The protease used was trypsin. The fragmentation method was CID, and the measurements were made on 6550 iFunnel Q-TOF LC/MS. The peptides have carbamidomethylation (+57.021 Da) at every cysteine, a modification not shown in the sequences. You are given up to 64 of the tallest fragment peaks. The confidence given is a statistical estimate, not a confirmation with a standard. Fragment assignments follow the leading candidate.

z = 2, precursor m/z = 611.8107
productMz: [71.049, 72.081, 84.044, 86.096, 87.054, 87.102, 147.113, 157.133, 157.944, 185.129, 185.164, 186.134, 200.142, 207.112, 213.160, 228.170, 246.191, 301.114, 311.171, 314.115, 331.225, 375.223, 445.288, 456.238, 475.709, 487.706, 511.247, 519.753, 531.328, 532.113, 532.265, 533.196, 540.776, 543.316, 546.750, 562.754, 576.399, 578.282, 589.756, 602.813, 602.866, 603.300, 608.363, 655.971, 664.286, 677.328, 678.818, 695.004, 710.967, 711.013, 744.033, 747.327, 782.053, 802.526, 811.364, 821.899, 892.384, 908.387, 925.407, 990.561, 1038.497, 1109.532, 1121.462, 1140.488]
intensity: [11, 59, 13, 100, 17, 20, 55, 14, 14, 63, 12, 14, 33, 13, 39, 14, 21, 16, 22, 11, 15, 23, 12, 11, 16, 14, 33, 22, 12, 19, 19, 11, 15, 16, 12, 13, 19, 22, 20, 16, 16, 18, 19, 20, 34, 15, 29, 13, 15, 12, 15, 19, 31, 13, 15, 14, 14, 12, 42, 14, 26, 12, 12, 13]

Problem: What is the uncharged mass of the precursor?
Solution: 1221.607 Da, which is the difference m/z − 1.00728 multiplied by 2.

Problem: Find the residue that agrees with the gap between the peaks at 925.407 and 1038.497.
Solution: A difference of 113.090 is observed; it matches leucine or isoleucine (L/I), residue mass 113.084.

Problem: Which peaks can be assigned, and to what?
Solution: 147.113 = y1 +K; 375.223 = y3 +EV; 664.286 = y5 +CE; 811.364 = y6 +F; 925.407 = y7 +N; 1038.497 = y8 +I; 519.753 = y8++; 1109.532 = y9 +A; 185.129 = b2 +IA; 228.170 = y2-H2O; 908.387 = y7-NH3; 511.247 = y8-NH3++; 546.750 = y9-NH3++; 157.133 = a2; 602.813 = precursor-H2O++; 603.300 = precursor-NH3++; 72.081 = imm V; 84.044 = imm E-H2O; 86.096 = imm L/I; 186.134 = b2 isotope

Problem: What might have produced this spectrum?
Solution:
1. IAINFCEEVK (confident, 99%)

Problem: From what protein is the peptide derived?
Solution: L-ascorbate peroxidase (L484_026654, W9T0Q6, Morus notabilis), residues 118 to 127.

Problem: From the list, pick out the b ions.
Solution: b2.